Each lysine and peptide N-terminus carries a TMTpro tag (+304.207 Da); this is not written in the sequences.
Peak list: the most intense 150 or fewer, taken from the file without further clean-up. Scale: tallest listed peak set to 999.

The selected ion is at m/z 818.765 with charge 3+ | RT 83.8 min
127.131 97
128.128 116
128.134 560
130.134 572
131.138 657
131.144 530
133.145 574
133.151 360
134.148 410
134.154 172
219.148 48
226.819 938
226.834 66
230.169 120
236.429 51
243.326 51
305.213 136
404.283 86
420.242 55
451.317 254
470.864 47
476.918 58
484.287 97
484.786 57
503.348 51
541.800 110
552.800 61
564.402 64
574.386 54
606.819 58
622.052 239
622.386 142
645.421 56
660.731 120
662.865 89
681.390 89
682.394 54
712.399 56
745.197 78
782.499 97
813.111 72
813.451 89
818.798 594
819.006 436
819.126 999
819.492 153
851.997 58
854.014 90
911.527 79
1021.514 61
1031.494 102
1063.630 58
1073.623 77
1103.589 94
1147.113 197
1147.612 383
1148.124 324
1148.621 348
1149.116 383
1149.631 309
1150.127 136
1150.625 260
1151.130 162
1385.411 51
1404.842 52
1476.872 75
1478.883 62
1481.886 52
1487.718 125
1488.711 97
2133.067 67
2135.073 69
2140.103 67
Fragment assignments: 1031.494: y9 | 1487.718: y13 | 420.242: b1 | 484.287: b3^2 | 541.800: b4^2 | 662.865: b6^2 | 712.399: b7^2 | 305.213: tag ion | 127.131: reporter | 128.128: reporter | 128.134: reporter | 130.134: reporter | 131.138: reporter | 131.144: reporter | 133.145: reporter | 133.151: reporter | 134.148: reporter | 134.154: reporter | 484.786: b3^2+i | 1488.711: y13+i
ID: DKN[Deamidated]DEIVSMLGASYFR
Conf.: 75%
Observed mass: 2453.273 Da

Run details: Digested with trypsin. MS/MS acquired on Orbitrap Fusion Lumos.